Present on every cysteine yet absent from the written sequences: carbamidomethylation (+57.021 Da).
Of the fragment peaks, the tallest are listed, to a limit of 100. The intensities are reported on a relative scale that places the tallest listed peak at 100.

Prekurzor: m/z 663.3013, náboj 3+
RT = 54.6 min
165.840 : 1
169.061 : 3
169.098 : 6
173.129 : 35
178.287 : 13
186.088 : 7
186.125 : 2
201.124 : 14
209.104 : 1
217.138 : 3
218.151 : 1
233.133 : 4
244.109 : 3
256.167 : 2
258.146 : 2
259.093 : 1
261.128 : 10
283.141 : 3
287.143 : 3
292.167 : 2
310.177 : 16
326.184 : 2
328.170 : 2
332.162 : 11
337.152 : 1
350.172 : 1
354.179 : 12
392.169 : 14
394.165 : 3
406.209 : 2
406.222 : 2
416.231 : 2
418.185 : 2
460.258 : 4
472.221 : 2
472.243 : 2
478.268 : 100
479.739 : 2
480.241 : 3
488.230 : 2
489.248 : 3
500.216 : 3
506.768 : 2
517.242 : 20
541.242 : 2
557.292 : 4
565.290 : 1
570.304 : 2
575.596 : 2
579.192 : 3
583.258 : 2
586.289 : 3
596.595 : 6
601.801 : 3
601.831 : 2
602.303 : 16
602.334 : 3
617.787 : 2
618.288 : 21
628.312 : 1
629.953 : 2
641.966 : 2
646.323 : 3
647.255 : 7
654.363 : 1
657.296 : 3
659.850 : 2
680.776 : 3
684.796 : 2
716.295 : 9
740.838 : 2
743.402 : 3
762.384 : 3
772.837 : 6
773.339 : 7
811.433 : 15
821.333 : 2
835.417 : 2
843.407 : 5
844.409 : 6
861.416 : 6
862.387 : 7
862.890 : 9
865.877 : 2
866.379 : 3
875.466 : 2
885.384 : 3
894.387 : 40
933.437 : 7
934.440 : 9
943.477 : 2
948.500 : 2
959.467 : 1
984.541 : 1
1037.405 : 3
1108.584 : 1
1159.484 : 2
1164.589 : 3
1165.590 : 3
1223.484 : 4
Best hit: TVGWIAHWSEM[Oxidation]HSDGMK 0.65; or TVGWIAHWSEMHSDGM[Oxidation]K 0.30
These differ only in where the modification sits.
From protein: Citrate synthase (gltA, P0ABH7) | Residues: 389-405 | Species: Escherichia coli
Annotated peaks for the first candidate:
894.387: y15++
173.129: a2
201.124: b2
261.128: y2-NH3
862.890: y15-CH4SO++ isotope
716.295: y12++
773.339: y13++ isotope
862.387: y15-CH4SO++
596.595: y15+++
772.837: y13++
1223.484: y10
680.776: y11++
885.384: y15-H2O++
1037.405: y9
657.296: precursor-H2O+++
866.379: y14++ isotope
641.966: precursor-CH4SO+++
1159.484: y10-CH4SO
821.333: y7
258.146: b3
865.877: y14++
740.838: y13-CH4SO++

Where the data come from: The specimen is from Escherichia coli. The sample: fraction: peptide SEC fraction 11. Protease used: trypsin. Fragmentation: HCD; instrument: Orbitrap Fusion Lumos.